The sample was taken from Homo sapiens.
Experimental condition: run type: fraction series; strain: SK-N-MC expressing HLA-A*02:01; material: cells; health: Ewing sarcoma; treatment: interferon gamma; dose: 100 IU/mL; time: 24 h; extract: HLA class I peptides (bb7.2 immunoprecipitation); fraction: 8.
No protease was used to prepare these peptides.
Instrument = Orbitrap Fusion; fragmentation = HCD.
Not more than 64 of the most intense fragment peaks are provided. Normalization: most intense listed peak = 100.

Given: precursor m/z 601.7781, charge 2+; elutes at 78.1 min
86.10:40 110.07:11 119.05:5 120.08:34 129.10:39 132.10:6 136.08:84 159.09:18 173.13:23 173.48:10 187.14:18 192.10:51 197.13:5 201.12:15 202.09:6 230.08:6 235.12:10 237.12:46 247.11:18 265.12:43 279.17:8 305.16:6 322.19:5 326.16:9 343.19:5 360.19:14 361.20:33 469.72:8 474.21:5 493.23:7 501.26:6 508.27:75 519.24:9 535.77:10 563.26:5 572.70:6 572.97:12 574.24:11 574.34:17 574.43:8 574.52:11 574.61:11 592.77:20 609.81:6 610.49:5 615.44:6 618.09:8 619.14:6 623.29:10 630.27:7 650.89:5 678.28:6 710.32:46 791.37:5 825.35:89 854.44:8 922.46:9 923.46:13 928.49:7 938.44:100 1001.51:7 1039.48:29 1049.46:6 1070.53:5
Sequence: YTIDSDWRF, near certain, 99%
Mods: none | Elemental formula: C56H75N13O17 | Calculated monoisotopic mass: 1201.5404 Da | Precursor error: +1.0 ppm | Cleavages seen: 8 of 8 | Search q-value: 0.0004 | Taxon: Homo sapiens | Measured neutral mass: 1201.542 Da
Fragment annotation: y7+ at 938.44; y6+ at 825.35; immonium Y at 136.08; y3+ at 508.27; a2+ at 237.12; y5+ at 710.32; b2+ at 265.12; immonium L/I at 86.10; immonium F at 120.08; y8+ at 1039.48; precursor-H2O++ at 592.77; immonium W at 159.09; b2-H2O+ at 247.11; b3-H2O+ at 360.19; y4+ at 623.29; b8++ at 519.24; y7++ at 469.72; b4+ at 493.23; y2-NH3+ at 305.16; y2+ at 322.19; int(WR) at 343.19